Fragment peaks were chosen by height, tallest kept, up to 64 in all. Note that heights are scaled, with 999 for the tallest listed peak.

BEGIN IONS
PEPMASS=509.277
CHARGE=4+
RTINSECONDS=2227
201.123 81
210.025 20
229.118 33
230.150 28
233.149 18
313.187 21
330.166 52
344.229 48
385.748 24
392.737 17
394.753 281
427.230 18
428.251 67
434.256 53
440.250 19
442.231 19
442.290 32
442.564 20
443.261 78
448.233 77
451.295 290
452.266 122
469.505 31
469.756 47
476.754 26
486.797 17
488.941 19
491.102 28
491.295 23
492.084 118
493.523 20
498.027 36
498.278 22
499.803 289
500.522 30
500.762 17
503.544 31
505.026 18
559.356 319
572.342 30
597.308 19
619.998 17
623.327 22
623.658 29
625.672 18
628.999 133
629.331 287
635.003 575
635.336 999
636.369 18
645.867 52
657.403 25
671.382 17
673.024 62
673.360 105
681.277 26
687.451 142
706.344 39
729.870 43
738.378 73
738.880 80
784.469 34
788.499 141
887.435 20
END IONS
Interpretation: QKYVDEQSKQQIKDALL, strong
Elemental formula: C89H148N24O30 | Cleavages seen: 5 of 16 | From protein: Small ribosomal subunit protein uS9c (CHLRE_13g573351v5, A8HSU7) | Species: Chlamydomonas reinhardtii | Precursor neutral mass: 2033.079 Da
Explained peaks:
505.026 → prec-NH3⁴⁺
572.342 → y10²⁺
597.308 → b15³⁺
635.003 → b16³⁺
635.336 → b16³⁺+i
636.369 → y11²⁺
729.870 → b12-NH3²⁺
738.378 → b12²⁺
738.880 → b12²⁺+i

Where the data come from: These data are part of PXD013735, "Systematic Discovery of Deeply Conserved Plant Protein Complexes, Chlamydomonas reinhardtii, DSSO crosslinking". The sample is from Chlamydomonas reinhardtii. Conditions of this sample: run type: fraction series; strain: UTEX 90; material: whole-cell native extract; treatment: DSSO crosslinking (0.5 mM, 1 hour); extract: size exclusion chromatography fraction of native extract; fraction: SEC fraction 15. The digesting enzyme was chymotrypsin. Acquired on Orbitrap Fusion Lumos with CID.